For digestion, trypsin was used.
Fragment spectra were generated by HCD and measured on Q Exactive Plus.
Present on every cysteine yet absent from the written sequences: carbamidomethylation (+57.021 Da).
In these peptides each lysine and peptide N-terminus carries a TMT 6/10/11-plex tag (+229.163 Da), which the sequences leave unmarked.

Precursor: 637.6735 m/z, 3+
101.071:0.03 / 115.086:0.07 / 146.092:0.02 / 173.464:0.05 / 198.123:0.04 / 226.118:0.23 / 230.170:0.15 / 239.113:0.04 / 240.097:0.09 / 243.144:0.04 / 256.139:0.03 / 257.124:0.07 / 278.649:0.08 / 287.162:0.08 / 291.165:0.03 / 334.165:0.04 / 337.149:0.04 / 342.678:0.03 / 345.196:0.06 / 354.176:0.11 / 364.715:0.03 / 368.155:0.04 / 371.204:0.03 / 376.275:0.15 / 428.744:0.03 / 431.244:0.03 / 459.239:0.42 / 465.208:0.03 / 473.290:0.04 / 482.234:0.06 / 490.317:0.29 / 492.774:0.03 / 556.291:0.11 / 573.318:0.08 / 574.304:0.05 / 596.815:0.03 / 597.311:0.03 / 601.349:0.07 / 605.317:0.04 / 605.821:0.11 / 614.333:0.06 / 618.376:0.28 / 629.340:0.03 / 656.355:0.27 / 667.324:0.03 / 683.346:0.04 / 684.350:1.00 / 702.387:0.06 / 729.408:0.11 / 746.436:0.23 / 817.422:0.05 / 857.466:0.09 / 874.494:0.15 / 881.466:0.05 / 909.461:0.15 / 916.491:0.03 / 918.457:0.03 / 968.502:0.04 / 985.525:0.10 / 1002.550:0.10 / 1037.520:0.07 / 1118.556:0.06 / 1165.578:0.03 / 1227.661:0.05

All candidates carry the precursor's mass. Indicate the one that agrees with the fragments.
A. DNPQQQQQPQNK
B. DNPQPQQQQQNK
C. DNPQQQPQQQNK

It is B, DNPQPQQQQQNK.

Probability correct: 0.99
Labelled peaks:
mz,ion
101.071,imm(Q)
198.123,int PQ-CO
226.118,int PQ
230.170,tag ion
257.124,int QQ
345.196,b1
354.176,int QPQ
376.275,y1
431.244,a2
459.239,b2
473.290,y2-NH3
482.234,int QPQQ
490.317,y2
556.291,b3
601.349,y3-NH3
605.821,y8-NH3++
614.333,y8++
618.376,y3
656.355,a4
667.324,b4-NH3
684.350,b4
729.408,y4-NH3
746.436,y4
857.466,y5-NH3
874.494,y5
881.466,a6
909.461,b6
985.525,y6-NH3
1002.550,y6
1037.520,b7
1165.578,b8
1227.661,y8